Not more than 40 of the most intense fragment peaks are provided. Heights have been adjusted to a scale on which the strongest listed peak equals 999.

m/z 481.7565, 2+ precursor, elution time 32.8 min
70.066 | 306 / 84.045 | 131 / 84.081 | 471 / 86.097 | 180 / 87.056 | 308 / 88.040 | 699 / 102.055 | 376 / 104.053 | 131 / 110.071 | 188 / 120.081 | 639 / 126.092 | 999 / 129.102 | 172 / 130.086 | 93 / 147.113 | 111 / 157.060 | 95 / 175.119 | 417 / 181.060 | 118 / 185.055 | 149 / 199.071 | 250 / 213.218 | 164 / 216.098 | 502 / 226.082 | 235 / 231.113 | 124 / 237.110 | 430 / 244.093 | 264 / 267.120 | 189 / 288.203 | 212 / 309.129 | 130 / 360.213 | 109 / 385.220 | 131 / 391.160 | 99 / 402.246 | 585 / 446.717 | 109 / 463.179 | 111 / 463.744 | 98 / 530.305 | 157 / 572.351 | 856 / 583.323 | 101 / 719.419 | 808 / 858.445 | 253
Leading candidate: NEFK(+42.01)NLR (very strong, 99%)
Calculated mass: 961.4981 Da; Share of listed intensity explained: 60%; Backbone bonds with an ion: 5 of 6; Source protein: Isovaleryl-CoA dehydrogenase, mitochondrial (IVD, P26440); Position in protein: 75-81; Observed mass: 961.498 Da; Termini: one end was not made by the enzyme; Order not shown by the fragments: N1-E2
Fragment assignments: 126.09 imm. K(ac)-NH3, 572.35 y4, 719.42 y5, 120.08 imm. F, 402.25 y3, 216.10 a2, 175.12 y1, 102.06 imm. E, 87.06 a1, 244.09 b2, 226.08 b2-H2O, 288.20 y2, 86.10 imm. L/I, 385.22 y3-NH3, 84.05 imm. E-H2O, 360.21 y5++, 391.16 b3

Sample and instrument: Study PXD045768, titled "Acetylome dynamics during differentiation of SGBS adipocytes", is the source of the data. Organism: Homo sapiens. Urea lysis, reduction/alkylation, tryptic digestion, acetyl-lysine peptide immunoaffinity enrichment (PTMScan); label-free nanoLC C18 170 min gradient, Q Exactive HF positive-mode DDA top 10. Recorded for this sample: strain: SGBS; material: differentiating adipocytes (cells); treatment: adipogenic differentiation; extract: acetyl-lysine immunoaffinity enriched peptides. Enzyme: trypsin. These spectra were measured on Q Exactive HF.